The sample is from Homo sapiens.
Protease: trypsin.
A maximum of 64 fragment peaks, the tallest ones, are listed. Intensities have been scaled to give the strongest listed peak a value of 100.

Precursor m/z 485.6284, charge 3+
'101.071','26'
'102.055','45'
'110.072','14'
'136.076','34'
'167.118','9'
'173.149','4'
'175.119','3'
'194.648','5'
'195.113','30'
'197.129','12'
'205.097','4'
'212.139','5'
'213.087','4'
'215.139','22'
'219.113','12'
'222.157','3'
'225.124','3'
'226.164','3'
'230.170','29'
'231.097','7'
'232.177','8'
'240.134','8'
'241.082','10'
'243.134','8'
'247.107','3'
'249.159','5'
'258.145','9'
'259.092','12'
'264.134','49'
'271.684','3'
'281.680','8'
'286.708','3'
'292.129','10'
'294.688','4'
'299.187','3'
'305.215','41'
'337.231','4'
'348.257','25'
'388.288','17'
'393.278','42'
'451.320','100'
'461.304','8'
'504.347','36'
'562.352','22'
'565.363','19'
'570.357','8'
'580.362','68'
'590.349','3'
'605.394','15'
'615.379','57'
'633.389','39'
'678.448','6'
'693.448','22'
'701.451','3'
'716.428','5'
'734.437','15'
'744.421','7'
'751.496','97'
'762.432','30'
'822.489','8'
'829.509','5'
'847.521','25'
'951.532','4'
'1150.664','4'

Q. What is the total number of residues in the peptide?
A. 7 amino acid residues.

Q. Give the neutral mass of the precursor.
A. The neutral mass is 1453.863 Da, from (m/z − 1.00728) × 3.

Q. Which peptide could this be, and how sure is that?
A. AK[TMTpro]EELEK[TMTpro] [high, 98%]

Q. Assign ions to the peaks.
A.
102.055: immonium E
226.164: y1²⁺
281.680: y2-H2O²⁺
305.215: tag ion
451.320: y1
504.347: b2
562.352: y2-H2O
580.362: y2
605.394: a3
615.379: b3-H2O
633.389: b3
693.448: y3
734.437: a4
744.421: b4-H2O
762.432: b4
822.489: y4
951.532: y5

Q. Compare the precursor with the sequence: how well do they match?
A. Using the theoretical m/z of 485.6285, one obtains an error of -0.3 ppm.

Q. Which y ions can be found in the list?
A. y1, y2, y3, y4 and y5.

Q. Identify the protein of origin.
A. MICOS complex subunit MIC60 (IMMT, Q16891), residues 298 to 304.

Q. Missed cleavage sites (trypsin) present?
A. n = 1; after K2.